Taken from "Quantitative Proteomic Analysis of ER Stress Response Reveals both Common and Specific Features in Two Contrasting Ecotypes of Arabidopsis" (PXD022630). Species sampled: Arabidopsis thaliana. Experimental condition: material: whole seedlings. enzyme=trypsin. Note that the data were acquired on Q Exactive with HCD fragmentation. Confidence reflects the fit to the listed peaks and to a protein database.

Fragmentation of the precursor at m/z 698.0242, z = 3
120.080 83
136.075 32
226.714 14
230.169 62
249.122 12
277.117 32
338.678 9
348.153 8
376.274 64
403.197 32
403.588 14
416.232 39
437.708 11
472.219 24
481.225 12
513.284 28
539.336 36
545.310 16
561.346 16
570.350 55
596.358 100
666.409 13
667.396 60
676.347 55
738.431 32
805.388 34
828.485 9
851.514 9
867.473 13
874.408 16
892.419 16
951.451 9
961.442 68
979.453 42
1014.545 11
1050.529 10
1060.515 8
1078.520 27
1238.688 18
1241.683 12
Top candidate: (+229.16)-GEPYESSVFEAAGYK(+229.16)
Estimated probability: 99%
Calculated monoisotopic mass: 2091.0566 Da | Precursor error: -2.8 ppm | Bond coverage: 13 of 14 | Precursor neutral mass: 2091.051 Da | Order not shown by the fragments: G1-E2
Annotated peaks: imm(F) = 120.080 | imm(Y) = 136.075 | whole tag = 230.169 | internal-FE-CO = 249.122 | internal-FE = 277.117 | internal-FEA = 348.153 | y1 = 376.274 | b2 = 416.232 | b3 = 513.284 | y2 = 539.336 | y3 = 596.358 | y4 = 667.396 | b4 = 676.347 | y5 = 738.431 | b5 = 805.388 | y6 = 867.473 | b6-H2O = 874.408 | b6 = 892.419 | a7 = 951.451 | b7-H2O = 961.442 | b7 = 979.453 | y7 = 1014.545 | a8 = 1050.529 | b8-H2O = 1060.515 | b8 = 1078.520